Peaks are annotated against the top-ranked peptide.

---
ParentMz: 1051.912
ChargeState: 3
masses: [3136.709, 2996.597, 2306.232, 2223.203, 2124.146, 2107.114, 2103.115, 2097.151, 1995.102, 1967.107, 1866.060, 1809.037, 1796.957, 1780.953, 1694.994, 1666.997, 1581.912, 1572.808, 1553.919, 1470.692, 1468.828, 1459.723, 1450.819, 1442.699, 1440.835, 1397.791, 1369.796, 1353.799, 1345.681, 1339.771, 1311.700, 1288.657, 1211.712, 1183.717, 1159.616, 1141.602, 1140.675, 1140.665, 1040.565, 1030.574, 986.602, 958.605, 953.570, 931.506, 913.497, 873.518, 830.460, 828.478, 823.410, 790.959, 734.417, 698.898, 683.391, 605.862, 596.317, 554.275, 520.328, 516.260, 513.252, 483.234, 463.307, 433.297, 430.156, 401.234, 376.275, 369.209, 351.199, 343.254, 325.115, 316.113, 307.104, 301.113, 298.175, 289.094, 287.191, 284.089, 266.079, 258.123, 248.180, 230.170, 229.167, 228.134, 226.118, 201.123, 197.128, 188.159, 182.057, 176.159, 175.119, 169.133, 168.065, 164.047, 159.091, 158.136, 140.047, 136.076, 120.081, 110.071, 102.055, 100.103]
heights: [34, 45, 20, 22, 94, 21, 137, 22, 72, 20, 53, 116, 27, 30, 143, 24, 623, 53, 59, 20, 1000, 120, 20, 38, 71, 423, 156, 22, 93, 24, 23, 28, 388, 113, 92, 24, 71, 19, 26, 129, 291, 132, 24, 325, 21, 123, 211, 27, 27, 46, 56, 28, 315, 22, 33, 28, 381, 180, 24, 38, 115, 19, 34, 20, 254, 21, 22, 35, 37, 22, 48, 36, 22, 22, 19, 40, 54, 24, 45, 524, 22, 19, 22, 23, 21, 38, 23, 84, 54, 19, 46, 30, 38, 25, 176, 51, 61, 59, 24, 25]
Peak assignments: y1 +K[TMT6plex] 376.28; y2 +S 463.31; y3 +G 520.33; y4 +Y 683.39; y5 +F 830.46; y6 +T 931.51; y7 +V 1030.57; y8 +E 1159.62; y9 +E 1288.66; y10 +G 1345.68; y11 +N 1459.72; y12 +I 1572.81; b1 +[TMT6plex]-G 287.19; b2 +N 401.23; b3 +D 516.26; b4 +K[TMT6plex] 873.52; b5 +L 986.60; b7 +PG 1140.68; b8 +A 1211.71; b9 +W 1397.79; b10 +A 1468.83; b11 +L 1581.91; b12 +I 1694.99; b13 +N 1809.04; b14 +G 1866.06; b15 +E 1995.10; b16 +E 2124.15; b17 +V 2223.20; y6-H2O 913.50; y8-H2O 1141.60; y11-NH3 1442.70; b10-H2O 1450.82; b16-NH3 2107.11; b18-H2O 2306.23; a5 958.61; a8 1183.72; a9 1369.80; a10 1440.84; a11 1553.92; a12 1667.00; a15 1967.11; internal-VT 201.12; internal-PGA 226.12; internal-IN 228.13; internal-AW 258.12; internal-NGE 301.11; internal-GEE 316.11; internal-NGEE 430.16; internal-PGAWA 483.23; internal-PGAWAL 596.32; immonium E 102.06; immonium F 120.08; immonium Y 136.08; immonium W 159.09; intact tag 230.17
Potential peptides:
1. [TMT6plex]-GNDK[TMT6plex]LPGAWALINGEEVTFYGSK[TMT6plex] 99%
Mods: a TMT 6/10/11-plex tag on the N-terminus, a TMT 6/10/11-plex tag on K4 and a TMT 6/10/11-plex tag on K23 | Explained intensity: 81% | From protein: 10-formyltetrahydrofolate dehydrogenase (NEMVEDRAFT_v1g200699, A7RQR3) | Protein's organism: Nematostella vectensis

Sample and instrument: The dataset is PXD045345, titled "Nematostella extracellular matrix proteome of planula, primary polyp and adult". The biological source of the sample is Nematostella vectensis. Experimental condition: material: decellularized mesoglea (extracellular matrix). The protease here was trypsin. Spectra from Q Exactive.